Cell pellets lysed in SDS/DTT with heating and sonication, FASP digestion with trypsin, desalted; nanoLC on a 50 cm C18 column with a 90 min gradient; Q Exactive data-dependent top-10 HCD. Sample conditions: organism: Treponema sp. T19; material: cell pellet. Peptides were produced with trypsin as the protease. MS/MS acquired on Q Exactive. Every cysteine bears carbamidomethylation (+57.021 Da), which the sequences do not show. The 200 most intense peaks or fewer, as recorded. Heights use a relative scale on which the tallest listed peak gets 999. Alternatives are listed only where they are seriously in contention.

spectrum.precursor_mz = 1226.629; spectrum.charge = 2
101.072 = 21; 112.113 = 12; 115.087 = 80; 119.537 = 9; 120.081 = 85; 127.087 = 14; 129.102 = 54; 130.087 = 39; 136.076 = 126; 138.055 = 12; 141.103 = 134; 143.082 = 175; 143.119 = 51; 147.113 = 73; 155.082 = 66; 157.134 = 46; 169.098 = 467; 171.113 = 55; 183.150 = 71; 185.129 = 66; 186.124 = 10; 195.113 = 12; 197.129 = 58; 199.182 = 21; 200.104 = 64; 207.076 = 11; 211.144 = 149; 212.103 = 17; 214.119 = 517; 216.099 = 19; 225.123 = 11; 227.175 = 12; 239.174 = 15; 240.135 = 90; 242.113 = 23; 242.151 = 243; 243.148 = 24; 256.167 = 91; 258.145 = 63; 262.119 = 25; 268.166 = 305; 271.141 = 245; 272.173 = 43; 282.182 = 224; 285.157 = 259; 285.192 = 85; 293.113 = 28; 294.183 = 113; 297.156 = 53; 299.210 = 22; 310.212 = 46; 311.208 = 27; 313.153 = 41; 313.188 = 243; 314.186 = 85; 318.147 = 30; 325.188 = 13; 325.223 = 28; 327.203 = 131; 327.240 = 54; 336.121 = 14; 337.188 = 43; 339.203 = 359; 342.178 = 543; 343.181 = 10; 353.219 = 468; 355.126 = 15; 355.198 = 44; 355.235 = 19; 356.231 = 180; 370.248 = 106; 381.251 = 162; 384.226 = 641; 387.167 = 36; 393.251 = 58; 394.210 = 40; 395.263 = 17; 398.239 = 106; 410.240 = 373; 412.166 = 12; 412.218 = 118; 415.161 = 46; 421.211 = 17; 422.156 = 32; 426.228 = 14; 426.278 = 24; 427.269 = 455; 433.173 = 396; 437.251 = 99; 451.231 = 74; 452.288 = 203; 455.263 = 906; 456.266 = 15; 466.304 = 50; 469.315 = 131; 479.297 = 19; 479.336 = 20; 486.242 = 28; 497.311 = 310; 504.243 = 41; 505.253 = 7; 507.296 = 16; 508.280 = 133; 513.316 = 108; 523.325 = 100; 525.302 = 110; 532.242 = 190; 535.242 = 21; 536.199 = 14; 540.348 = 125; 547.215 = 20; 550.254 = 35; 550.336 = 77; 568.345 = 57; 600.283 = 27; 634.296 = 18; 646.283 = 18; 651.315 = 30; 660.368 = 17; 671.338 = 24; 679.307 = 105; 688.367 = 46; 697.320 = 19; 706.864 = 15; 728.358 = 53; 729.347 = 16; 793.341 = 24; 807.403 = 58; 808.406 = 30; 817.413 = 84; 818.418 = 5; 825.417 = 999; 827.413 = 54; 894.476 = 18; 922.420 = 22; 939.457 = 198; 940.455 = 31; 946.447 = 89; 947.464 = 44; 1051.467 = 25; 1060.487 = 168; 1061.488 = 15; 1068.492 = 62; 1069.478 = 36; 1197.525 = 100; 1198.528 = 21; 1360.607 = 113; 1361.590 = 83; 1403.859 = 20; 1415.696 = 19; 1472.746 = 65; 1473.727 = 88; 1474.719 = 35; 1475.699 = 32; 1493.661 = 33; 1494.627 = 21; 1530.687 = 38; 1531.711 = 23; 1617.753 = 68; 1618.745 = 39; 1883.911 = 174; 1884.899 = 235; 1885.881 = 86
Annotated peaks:
mz,ion
147.11,y1 +K
294.18,y2 +F
393.25,y3 +V
508.28,y4 +D
671.34,y5 +Y
728.36,y6 +G
825.42,y7 +P
939.46,y8 +N
1068.49,y9 +E
1197.53,y10 +E
1360.61,y11 +Y
1530.69,y13 +GL
1617.75,y14 +S
1884.90,y17 +PAV
143.08,b2 +AA
214.12,b3 +A
285.16,b4 +A
398.24,b5 +L
455.26,b6 +G
568.35,b7 +I
129.10,y1-H2O
130.09,y1-NH3
807.40,y7-H2O
922.42,y8-NH3
1051.47,y9-NH3
437.25,b6-H2O
550.34,b7-H2O
115.09,a2
186.12,a3
370.25,a5
427.27,a6
540.35,a7
240.14,AVS-H2O internal
242.15,ALG internal
256.17,AAL internal
258.15,AVS internal
268.17,GIP internal
282.18,IPA internal
313.19,AALG internal
318.15,PGY internal
327.20,AAAL internal
336.12,GYD internal
339.20,GIPA internal
355.20,PAVS internal
355.24,ALGI internal
381.25,LGIP internal
412.22,PAVSG internal
421.21,SGLY internal
422.16,YEE internal
433.17,PGYD internal
525.30,PAVSGL internal
532.24,PGYDV internal
535.24,LYEE internal
536.20,YEEN internal
679.31,PGYDVF internal
120.08,imm(F)
136.08,imm(Y)
456.27,b6 iso1
808.41,y7-H2O iso1
940.46,y8 iso1
1198.53,y10 iso1
1618.75,y14 iso1
Hits:
  AAAALGIPAVSGLYEENPGYDVFK: near certain, 99%
Modified residues: none; Formula: C113H170N26O35; Calculated monoisotopic mass: 2451.2322 Da; Bonds covered: 19 of 23; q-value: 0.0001; Protein: Glycine/betaine/sarcosine/D-proline reductase family selenoprotein B (HMPREF9195_00486, A0AA87TFR0); Position in protein: 103-126; Observed mass: 2451.243 Da; Residues whose order the peaks leave open: P8-V10, G12-L13